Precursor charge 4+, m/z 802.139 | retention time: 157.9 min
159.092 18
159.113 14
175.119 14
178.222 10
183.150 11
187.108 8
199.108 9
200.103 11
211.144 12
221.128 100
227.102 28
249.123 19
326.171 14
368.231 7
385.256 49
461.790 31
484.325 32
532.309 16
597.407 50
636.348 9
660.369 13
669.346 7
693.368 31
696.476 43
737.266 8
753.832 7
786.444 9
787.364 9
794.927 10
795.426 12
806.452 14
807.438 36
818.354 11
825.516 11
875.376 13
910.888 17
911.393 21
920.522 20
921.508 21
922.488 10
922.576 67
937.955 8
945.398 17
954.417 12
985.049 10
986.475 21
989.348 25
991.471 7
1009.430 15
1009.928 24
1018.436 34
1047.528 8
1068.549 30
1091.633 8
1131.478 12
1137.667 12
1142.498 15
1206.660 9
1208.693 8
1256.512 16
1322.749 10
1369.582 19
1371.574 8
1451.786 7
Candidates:
1. TFPLC(+45.99)FDDHDPAVIHENASQPEVLVPIR	high, 99%
Modifications: methylthio (MMTS) blocking on C5
Elemental formula: C143H217N37O43S2
Calculated monoisotopic mass: 3204.5372 Da
Matched intensity: 51%
Bonds covered: 14 of 27
Neutral mass: 3204.527 Da
Peak assignments: a2 (221.128), y8 (922.576), y5 (597.407), y3 (385.256), y6 (696.476), y4 (484.325), y8^2 (461.790), int PE (227.102), y26^3 (986.475), b2 (249.123), b20^2 (1142.498), int PEV (326.171), y1 (175.119), int PL (211.144), y14^2+i (795.426), y10 (1137.667), y7 (825.516), int PL-CO (183.150), y18^2 (985.049), y12 (1322.749), y14^2 (794.927), int PE-CO (199.108), int PLC(+45.99)FDD (737.266), y11 (1208.693), y3-NH3 (368.231), y13 (1451.786)
Further peaks fit a co-eluting peptide: SVDETTQAM(+15.99)AFDGIIFQGQSLK (3+, m/z 801.39): b2 (187.108), y5 (532.309), y6 (660.369), y7 (807.438), y8 (920.522)

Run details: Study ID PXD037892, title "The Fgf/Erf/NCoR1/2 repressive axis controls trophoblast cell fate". Sample species: Mus musculus. The study asks how Fgf/Erk signalling inhibition in mouse trophoblast stem cells turns the repressor Erf into a partner of the NCoR1/2 co-repressor complex to drive differentiation. Flag-tagged Erf or Tbl1x was pulled down from nuclear extracts of PD0325901-treated cells and interactors were identified by mass spectrometry. These two runs are Tbl1x-3xFlag pull-downs after PD treatment. Cleaved with trypsin. Fragmentation by HCD.